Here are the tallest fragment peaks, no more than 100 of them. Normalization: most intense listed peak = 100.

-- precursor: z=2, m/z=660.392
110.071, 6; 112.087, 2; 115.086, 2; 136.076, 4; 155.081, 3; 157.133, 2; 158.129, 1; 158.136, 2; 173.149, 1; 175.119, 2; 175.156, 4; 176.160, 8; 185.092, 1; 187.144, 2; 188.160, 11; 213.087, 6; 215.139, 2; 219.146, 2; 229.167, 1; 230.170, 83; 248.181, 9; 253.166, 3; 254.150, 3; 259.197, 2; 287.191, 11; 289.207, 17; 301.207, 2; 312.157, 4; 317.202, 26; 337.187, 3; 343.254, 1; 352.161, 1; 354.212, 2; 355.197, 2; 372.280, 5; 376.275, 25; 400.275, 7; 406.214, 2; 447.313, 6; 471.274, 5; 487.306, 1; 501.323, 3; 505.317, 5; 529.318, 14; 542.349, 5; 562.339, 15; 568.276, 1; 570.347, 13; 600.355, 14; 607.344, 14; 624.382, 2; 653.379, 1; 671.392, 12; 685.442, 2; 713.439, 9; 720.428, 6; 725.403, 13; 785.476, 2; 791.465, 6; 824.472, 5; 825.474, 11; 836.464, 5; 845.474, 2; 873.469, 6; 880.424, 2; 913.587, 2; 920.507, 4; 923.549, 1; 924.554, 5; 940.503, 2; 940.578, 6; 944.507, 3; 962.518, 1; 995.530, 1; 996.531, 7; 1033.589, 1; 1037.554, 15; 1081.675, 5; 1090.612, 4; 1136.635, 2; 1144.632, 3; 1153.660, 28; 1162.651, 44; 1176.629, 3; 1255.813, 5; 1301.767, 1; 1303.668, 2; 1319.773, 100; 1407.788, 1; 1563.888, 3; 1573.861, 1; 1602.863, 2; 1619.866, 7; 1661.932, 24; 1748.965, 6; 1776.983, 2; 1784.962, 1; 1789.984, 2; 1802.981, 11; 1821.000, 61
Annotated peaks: y1 376.28, y2 447.31, y3 607.34, y4 720.43, y5 791.47, y6 920.51, y7 1033.59, b1 287.19, b2 400.28, b3 529.32, b4 600.36, b5 713.44, b6 873.47, b7 944.51, a1 259.20, a2 372.28, a3 501.32, a5 685.44, a6 845.47, precursor 1319.77, tag ion 230.17
Rank 1: [TMT6plex]-GLEAIC[Carbamidomethyl]AK[TMT6plex]
Chance of being right: 0.99
Close rivals: none close
PTMs: a TMT 6/10/11-plex tag on the N-terminus, carbamidomethylation on C6 and a TMT 6/10/11-plex tag on K8; Formula: C52[13C]8H104N12[15N]2O16S; Calculated mass: 1318.7685 Da; Explained intensity: 39%; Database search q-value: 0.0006

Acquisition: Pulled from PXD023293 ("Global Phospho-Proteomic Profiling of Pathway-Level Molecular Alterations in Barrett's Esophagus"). The sample originates from Homo sapiens. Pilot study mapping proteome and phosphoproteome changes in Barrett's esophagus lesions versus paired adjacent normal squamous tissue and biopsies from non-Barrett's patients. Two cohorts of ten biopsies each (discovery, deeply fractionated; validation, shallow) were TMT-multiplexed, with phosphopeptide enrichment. Sample details: material: esophageal biopsy; multiplexed: Barrett's esophagus, paired adjacent normal and non-Barrett's control biopsies. For digestion, trypsin was used. Spectra were acquired on Q Exactive HF-X. Fragments with a clear isotope pattern were recalculated as singly charged ions.